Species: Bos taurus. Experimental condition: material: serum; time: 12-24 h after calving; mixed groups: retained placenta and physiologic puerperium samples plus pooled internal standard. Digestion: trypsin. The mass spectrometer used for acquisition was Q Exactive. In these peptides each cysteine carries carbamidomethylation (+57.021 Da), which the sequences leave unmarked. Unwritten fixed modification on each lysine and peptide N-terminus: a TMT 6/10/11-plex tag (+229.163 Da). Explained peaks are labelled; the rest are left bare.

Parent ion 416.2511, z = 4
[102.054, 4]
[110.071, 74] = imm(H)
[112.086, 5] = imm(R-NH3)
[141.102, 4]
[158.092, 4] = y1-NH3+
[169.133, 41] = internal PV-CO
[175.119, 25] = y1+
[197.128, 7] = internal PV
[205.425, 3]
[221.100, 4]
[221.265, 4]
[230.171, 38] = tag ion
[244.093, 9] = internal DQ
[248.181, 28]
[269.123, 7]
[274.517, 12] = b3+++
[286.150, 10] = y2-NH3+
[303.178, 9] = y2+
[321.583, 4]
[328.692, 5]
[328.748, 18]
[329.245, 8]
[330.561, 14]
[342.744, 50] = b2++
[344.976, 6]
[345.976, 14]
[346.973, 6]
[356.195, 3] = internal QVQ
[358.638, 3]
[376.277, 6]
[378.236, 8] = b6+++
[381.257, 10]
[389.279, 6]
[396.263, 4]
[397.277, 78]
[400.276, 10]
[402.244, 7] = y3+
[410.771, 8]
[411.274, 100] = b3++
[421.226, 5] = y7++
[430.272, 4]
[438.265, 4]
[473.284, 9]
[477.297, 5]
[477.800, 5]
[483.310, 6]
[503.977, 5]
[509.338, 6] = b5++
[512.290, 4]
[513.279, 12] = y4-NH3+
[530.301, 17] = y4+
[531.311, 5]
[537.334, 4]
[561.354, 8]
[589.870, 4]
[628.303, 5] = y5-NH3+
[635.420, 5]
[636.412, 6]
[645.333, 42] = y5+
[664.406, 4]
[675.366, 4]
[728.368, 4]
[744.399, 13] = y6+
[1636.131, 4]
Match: PKHPVDQVQR
Conf.: 99%
Chemical formula: C68[13C]8H126N20[15N]2O19
Error: -1.5 ppm
Protein: Haptoglobin (HP, Q2TBU0)
Position in protein: 147-156
Order not fixed by the main ion series: P1-K2